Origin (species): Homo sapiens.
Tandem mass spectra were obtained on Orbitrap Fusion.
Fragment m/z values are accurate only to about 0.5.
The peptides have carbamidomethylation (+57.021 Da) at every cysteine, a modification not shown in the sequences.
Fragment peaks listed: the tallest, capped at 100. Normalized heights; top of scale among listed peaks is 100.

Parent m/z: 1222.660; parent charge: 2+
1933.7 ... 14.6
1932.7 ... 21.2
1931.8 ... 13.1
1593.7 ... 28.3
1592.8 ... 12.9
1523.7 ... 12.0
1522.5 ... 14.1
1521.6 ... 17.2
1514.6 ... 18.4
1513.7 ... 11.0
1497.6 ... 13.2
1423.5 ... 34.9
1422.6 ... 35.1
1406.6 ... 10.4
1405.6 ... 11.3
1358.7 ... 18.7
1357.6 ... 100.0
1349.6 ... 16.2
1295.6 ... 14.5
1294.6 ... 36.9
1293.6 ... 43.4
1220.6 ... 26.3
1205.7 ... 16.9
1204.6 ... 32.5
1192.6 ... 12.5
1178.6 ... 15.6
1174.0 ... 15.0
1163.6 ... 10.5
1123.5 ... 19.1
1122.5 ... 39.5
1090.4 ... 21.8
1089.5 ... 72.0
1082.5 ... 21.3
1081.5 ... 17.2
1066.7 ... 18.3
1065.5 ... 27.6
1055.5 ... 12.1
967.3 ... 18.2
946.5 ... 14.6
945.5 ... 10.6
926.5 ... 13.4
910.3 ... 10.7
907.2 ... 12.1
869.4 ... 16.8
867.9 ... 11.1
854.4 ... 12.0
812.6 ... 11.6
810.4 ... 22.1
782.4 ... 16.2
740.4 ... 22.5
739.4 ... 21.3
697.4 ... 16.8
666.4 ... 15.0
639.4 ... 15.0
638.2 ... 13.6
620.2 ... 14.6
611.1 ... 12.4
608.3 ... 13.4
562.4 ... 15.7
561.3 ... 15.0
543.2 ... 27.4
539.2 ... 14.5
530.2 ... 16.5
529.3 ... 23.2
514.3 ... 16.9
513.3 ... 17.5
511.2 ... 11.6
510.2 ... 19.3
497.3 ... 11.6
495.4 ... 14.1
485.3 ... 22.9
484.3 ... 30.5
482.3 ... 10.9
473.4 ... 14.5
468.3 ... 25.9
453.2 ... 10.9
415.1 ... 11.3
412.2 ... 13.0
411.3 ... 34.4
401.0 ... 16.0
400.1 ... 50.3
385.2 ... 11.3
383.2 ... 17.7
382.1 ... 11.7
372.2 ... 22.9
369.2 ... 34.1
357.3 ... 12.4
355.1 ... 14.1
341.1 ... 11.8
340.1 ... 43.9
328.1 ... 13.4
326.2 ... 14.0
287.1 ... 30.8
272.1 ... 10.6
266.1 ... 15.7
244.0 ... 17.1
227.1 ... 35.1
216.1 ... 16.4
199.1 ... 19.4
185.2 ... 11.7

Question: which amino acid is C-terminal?
K (lysine).

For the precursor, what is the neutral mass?
2443.305 Da, the result of (m/z minus 1.00728) times 2.

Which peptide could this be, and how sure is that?
IITGGAPELAVEGNGPVESNAVLTK[+8.0142]
Chance of being right: 99%
Also possible: -

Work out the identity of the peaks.
1293.6 (y13), 1122.5 (y11), 1294.6 (y13 isotope), 227.1 (b2), 1422.6 (y14), 1423.5 (y14 isotope), 369.2 (y3), 1065.5 (y10), 468.3 (y4), 740.4 (y7), 739.4 (b8), 199.1 (a2), 1123.5 (y11 isotope), 1066.7 (y10 isotope), 513.3 (b6), 1521.6 (y15), 869.4 (y8), 539.2 (y5), 1522.5 (y15 isotope), 328.1 (b3), 1592.8 (y16), 357.3 (a4), 1405.6 (y14-NH3), 385.2 (b4), 1406.6 (y14-NH3 isotope)

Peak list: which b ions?
b2, b3, b4, b6 and b8.

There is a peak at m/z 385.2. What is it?
The peak at m/z 385.2 is the ion b4, which here means the first 4 residues (IITG), charge 1+.

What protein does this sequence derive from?
Cleavage stimulation factor subunit 3 (CSTF3, Q12996), residues 658 to 682.